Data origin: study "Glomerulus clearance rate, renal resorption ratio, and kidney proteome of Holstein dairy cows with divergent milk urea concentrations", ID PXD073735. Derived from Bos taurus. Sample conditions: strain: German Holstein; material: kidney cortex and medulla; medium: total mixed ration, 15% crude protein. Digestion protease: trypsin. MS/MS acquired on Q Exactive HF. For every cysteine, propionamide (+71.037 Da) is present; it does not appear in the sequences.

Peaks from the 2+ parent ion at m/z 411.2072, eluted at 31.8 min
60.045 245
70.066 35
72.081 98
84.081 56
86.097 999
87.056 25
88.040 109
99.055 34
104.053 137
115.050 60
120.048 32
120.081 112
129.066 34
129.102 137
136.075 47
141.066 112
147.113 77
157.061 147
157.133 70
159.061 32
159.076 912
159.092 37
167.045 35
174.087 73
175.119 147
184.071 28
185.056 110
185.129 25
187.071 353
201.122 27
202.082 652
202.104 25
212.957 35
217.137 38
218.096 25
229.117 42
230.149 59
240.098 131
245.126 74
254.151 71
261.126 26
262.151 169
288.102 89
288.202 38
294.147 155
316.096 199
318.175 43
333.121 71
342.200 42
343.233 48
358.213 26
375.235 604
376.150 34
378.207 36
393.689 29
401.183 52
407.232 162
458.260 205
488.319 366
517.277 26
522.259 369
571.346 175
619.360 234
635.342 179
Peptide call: DAIDLM[+15.9949]K (prob. 98%)
Theoretical neutral mass: 820.4001 Da
Cleavages seen: 5 of 6
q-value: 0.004
From protein: Biphenyl hydrolase like (BPHL, F1MFG7)
Location: 132-138
Species: Bos taurus
Neutral mass: 820.400 Da
What each peak is: K-NH3 immonium at 84.081; L/I immonium at 86.097; a1+ at 88.040; M immonium at 104.053; y1-H2O+ at 129.102; y1+ at 147.113; a2+ at 159.076; b2+ at 187.071; y2-CH4SO+ at 230.149; y2+ at 294.147; y5++ at 318.175; IDL internal at 342.200; y3-CH4SO+ at 343.233; DLM[+15.9949] internal at 376.150; y3+ at 407.232; y4-CH4SO+ at 458.260; y4+ at 522.259; y5-CH4SO+ at 571.346; y5+ at 635.342
Probably co-isolated: SNMLLSR (2+), giving y1+ at 175.119; b2+ at 202.082; y2+ at 262.151; b3+ at 333.121; y3+ at 375.235; y4+ at 488.319; y5+ at 619.360